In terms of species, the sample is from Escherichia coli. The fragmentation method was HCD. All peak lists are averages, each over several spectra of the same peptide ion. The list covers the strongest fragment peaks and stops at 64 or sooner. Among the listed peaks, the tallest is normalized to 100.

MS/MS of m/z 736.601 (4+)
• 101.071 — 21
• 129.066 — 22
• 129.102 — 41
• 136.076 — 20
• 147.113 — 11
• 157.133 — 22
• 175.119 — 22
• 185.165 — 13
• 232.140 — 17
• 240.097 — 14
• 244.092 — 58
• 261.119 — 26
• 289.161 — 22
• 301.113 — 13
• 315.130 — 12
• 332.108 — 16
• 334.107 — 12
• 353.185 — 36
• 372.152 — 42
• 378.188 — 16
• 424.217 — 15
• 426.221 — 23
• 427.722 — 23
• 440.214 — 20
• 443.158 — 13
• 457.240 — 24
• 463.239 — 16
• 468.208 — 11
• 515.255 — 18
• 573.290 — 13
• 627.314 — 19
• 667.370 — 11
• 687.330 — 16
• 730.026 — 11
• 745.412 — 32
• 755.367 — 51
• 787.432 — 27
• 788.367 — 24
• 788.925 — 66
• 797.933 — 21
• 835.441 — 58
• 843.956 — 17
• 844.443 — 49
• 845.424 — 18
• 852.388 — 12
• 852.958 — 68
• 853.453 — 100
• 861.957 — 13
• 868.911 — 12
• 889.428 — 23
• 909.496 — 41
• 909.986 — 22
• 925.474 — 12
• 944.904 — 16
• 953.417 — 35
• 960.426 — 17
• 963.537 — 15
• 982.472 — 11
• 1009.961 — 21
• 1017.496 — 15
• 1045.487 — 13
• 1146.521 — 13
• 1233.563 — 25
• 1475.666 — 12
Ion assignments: 101.07: a1 | 175.12: y1 | 240.10: b2-NH3 | 289.16: y2 | 315.13: int(GEQ) | 332.11: int(SDE) | 353.19: b3-NH3 | 424.22: b4-NH3 | 426.22: y3 | 573.29: y4 | 627.31: b6 | 687.33: y5 | 755.37: b7 | 788.37: y6 | 852.39: y14^2 | 889.43: y7 | 925.47: b9 | 944.90: y16-NH3^2 | 953.42: y16^2 | 1009.96: y17^2 | 1017.50: y8 | 1045.49: y18^2 | 1146.52: y9 | 1233.56: y10 | 1475.67: y12
Match: QQLAGEQVALSDEVNQSEQTTNFHNR
How sure: high
Elemental formula: C121H191N39O47 | Intensity explained: 32% | Species: Escherichia coli | Order not shown by the fragments: Q1-E6, S11-D12, E13-V14, N15-Q16